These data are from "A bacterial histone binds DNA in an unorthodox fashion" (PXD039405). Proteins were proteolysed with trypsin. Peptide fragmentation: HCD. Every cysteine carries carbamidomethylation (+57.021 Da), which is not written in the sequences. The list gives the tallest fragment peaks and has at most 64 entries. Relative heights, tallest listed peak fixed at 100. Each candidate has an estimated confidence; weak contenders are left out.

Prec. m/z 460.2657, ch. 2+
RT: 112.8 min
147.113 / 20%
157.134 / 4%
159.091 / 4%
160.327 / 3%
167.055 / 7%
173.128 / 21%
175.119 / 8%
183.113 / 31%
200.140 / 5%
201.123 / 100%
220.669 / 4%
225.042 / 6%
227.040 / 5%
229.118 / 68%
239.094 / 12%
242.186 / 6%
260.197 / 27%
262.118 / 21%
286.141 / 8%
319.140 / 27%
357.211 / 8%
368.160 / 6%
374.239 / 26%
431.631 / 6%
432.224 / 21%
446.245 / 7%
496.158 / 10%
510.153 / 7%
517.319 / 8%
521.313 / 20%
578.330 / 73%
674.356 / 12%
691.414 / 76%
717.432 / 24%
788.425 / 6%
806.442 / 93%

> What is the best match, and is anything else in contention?
IDLGFNLK
Confidence in the match: 99%

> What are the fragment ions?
{"y1": 147.113, "a2": 201.123, "b2": 229.118, "y2-H2O": 242.186, "y2": 260.197, "int(FN)": 262.118, "int(DLG)": 286.141, "int(GFN)": 319.140, "y3-NH3": 357.211, "y3": 374.239, "int(LGFN)": 432.224, "y4": 521.313, "y5": 578.330, "y6": 691.414, "y7-H2O": 788.425, "y7": 806.442}